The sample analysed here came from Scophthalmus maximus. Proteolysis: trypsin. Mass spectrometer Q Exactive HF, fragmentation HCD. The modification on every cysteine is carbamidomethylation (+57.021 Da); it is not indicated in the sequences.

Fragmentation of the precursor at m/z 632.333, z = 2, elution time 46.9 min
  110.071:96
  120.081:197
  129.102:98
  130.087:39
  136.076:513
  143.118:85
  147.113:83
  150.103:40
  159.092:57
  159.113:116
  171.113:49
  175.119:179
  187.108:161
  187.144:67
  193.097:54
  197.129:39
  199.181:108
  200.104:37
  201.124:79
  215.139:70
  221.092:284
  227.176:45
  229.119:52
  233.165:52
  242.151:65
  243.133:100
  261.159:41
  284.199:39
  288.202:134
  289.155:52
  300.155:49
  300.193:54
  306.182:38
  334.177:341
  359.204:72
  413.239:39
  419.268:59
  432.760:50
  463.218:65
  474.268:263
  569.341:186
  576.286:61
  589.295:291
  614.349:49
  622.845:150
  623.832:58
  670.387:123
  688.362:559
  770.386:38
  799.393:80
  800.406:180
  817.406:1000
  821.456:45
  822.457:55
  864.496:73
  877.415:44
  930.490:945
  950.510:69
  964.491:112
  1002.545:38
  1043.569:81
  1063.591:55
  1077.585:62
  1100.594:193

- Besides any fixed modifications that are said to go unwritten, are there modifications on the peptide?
  No, none to report.

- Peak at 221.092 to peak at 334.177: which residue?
  A gap of 113.085 fits leucine or isoleucine (L/I), residue mass 113.084.

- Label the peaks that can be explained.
  immonium Y (136.076); internal-GI-CO (143.118); internal-GI (171.113); y1 (175.119); a2 (193.097); internal-IL-CO (199.181); internal-EV-CO (201.124); internal-LE-CO (215.139); b2 (221.092); internal-IL (227.176); internal-EV (229.119); internal-LE (243.133); internal-GIL (284.199); y2 (288.202); internal-GEL (300.155); a3 (306.182); b3 (334.177); internal-GILE (413.239); y4 (474.268); y5 (589.295); y6 (688.362); y7-H2O (799.393); y7 (817.406); y8 (930.490); y9 (1043.569); y10 (1100.594)

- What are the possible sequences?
  YGILEVDGELR
Estimated confidence: firm, 99%
Alternatives: nothing close

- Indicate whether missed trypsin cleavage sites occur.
  No.